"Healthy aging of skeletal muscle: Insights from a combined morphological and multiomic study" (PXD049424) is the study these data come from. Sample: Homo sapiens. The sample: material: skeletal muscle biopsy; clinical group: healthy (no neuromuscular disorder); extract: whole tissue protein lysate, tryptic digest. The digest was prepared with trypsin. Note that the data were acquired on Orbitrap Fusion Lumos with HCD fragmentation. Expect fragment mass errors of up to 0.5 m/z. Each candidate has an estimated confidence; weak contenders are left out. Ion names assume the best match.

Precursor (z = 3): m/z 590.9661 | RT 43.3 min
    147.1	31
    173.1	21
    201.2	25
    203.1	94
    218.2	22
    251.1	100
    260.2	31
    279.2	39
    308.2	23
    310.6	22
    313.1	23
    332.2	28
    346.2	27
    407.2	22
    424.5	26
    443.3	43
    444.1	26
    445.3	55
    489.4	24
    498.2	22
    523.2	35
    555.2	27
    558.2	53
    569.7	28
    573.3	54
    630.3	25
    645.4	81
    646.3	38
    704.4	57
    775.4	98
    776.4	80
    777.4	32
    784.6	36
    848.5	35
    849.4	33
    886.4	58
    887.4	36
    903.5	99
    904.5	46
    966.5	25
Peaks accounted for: y6 at 645.4, y7 at 776.4, y4 at 445.3, y5 at 558.2, y6 isotope at 646.3, b8 at 848.5, b5 at 523.2, y1 at 147.1, y3 at 346.2, b10-17(2+) or b10-18(2+) at 555.2, b8(2+) at 424.5, y2-17 at 201.2, b9-18(2+) at 489.4, b3 at 308.2, b9(2+) at 498.2, b6(2+) at 310.6, y2 at 218.2
Proposed peptide: GIHNTPLDM[Oxidation]MSIVQAK
Confidence: good
Explained intensity: 37% | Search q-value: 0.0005 | Residues whose order the peaks leave open: G1-H3, N4-T5, L7-D8